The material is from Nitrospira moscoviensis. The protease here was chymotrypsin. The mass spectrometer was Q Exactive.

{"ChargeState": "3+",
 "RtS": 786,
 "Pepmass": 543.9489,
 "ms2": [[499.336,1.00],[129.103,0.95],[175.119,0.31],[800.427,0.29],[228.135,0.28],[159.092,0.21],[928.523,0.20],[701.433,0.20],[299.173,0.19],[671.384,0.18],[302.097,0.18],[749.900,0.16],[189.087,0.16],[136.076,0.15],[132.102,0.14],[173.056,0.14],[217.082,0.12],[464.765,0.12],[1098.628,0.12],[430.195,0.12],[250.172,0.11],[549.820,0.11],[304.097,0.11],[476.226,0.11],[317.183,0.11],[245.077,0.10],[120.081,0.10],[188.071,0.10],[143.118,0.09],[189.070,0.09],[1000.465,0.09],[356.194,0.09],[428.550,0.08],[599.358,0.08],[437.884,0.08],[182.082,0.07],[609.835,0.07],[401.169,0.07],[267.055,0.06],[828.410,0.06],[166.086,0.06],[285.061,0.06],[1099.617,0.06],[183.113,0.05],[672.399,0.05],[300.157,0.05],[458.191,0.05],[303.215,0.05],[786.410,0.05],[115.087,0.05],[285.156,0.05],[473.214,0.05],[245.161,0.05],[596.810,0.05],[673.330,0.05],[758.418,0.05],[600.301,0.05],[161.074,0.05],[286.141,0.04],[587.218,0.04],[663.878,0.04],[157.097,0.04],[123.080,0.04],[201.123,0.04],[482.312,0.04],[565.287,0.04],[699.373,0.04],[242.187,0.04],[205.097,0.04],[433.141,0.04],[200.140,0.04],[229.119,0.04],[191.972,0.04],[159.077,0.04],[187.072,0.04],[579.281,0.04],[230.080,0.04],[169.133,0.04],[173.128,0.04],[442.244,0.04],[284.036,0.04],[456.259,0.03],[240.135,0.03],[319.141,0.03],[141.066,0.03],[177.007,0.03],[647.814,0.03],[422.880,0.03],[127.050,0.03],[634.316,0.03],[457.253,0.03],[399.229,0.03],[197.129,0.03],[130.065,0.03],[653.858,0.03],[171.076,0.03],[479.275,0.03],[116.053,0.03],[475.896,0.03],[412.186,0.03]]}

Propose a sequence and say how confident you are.
* MGDEVGIKEGDPVKR, 99%

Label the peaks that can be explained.
161.074: a(2) | 175.119: y(1) | 189.070: b(2) | 250.172: y(4)++ | 286.141: int. EVG | 299.173: y(5)-NH3++ | 302.097: int. GDE | 303.215: y(2) | 304.097: b(3) | 401.169: int. GDEV | 430.195: int. KEGD | 433.141: b(4) | 464.765: y(8)++ | 482.312: y(4)-NH3 | 499.336: y(4) | 549.820: y(10)++ | 599.358: y(11)++ | 663.878: y(12)++ | 671.384: y(6) | 749.900: y(14)++ | 800.427: y(7) | 928.523: y(8) | 1098.628: y(10)

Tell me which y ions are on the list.
y1, y2, y4, y6, y7, y8, y10, y11, y12 and y14.

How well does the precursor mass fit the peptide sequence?
The mass error is +3.5 ppm, as the calculated m/z is 543.9470.

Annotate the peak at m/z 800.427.
The signal at m/z 800.427 corresponds to y(7), namely the last 7 residues (EGDPVKR), charge 1+.

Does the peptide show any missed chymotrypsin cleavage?
No missed sites.